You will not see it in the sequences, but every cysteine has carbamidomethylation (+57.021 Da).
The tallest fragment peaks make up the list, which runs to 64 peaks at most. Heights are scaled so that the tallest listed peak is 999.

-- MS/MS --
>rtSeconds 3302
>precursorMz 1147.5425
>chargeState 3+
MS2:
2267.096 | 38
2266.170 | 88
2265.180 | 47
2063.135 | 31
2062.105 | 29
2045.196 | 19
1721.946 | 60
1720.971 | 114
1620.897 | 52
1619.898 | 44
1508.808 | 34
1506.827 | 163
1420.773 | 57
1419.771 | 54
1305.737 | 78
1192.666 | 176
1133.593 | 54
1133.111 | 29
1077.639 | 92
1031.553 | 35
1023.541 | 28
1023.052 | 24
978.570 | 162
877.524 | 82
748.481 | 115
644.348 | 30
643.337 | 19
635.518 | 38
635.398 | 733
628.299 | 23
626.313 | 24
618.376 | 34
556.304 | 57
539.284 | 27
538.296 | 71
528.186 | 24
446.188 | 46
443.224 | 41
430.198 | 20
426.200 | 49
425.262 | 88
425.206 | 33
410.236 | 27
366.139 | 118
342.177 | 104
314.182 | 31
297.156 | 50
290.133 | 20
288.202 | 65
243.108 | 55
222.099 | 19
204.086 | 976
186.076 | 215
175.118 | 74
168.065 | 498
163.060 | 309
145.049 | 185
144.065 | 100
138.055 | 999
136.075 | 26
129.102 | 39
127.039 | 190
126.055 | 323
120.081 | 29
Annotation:
175.12 → y1
288.20 → y2
425.26 → y3
635.40 → y5
748.48 → y6
877.52 → y7
978.57 → y8
1077.64 → y9
1192.67 → y10
1305.74 → y11
1506.83 → y13
1619.90 → y14
1720.97 → y15
243.11 → b3
342.18 → b4
443.22 → b5
556.30 → b6
643.34 → b7
618.38 → y5-NH3
426.20 → b5-NH3
538.30 → b6-H2O
539.28 → b6-NH3
626.31 → b7-NH3
314.18 → a4
138.06 → HexNAc fragment
144.07 → HexNAc fragment
168.07 → HexNAc-2H2O
186.08 → HexNAc-H2O
204.09 → HexNAc
366.14 → HexHexNAc
528.19 → Hex2HexNAc
1031.55 → Y0++
1133.11 → Y1++
2062.11 → Y0
2265.18 → Y1
1620.90 → y14 M+1
2266.17 → Y1 M+1
Sequence: GAN[Glycan:HexNAc2Hex6]VTLSNIDVTEIPIHIR [very likely]
Molecular formula: C142H238N28O69
Precursor error: +2.4 ppm
Bonds covered: 15 of 18
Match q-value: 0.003
Order not fixed by the main ion series: G1-N3, P15-I16

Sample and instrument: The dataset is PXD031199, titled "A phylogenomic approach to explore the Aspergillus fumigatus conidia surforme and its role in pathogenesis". Experimental condition: material: conidial surface peptides (trypsin shaving); medium: potato dextrose agar. Digestion was done with trypsin. The instrument in this experiment was Q Exactive HF.